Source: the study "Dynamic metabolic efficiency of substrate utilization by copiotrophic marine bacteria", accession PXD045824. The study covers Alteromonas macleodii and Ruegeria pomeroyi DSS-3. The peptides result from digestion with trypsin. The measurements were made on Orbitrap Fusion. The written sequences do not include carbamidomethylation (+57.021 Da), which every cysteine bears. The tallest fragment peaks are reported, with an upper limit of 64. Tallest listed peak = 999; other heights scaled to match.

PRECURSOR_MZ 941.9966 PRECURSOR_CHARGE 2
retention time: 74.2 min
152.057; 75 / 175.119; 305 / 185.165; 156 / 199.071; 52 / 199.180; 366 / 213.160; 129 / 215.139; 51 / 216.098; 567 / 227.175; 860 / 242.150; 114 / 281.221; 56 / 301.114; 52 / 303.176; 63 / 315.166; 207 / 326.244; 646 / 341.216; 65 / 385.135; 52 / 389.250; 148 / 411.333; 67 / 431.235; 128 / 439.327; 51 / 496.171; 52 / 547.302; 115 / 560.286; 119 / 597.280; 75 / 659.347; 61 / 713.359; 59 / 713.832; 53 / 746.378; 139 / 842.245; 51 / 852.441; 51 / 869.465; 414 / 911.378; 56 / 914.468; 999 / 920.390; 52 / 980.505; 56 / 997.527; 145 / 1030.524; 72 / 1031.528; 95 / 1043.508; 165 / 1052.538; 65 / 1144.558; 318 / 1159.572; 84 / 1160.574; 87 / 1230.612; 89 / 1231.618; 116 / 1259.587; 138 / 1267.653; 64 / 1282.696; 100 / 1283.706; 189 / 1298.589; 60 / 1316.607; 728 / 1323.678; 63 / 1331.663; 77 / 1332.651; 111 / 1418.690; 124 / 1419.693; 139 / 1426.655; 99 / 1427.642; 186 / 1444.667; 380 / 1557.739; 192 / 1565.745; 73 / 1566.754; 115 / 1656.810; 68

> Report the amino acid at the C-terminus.
R (arginine).

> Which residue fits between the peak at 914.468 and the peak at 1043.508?
Gap 129.040: glutamate (E), residue mass 129.043.

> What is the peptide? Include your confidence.
LIVIQGDTEPASVEQQR
Reliability: confident, 99%

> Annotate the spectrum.
y_8	914.468
b_2	227.175
y_12	1316.607
b_3	326.244
y_13	1444.667
a_2	199.180
y_10	1144.558
y_1	175.119
y_14	1557.739
y_13-NH3	1427.642
y_9	1043.508
int IV-CO	185.165
y_6	746.378
y_11	1259.587
int IV	213.160
y_3	431.235
int IQ	242.150
y_13-H2O	1426.655
y_15	1656.810
a_4	411.333
int VIQ	341.216
y_2	303.176
y_5	659.347
y_12-H2O	1298.589
y_13-H2O 2+	713.832
int QGD	301.114
b_4	439.327
Likely also present: SQVFSTAEDNQNAVTIR [z=2] - b_2 216.098, b_3 315.166, y_3 389.250, y_9 1030.524, y_10 1159.572, y_11 1230.612, y_13 1418.690, y_14 1565.745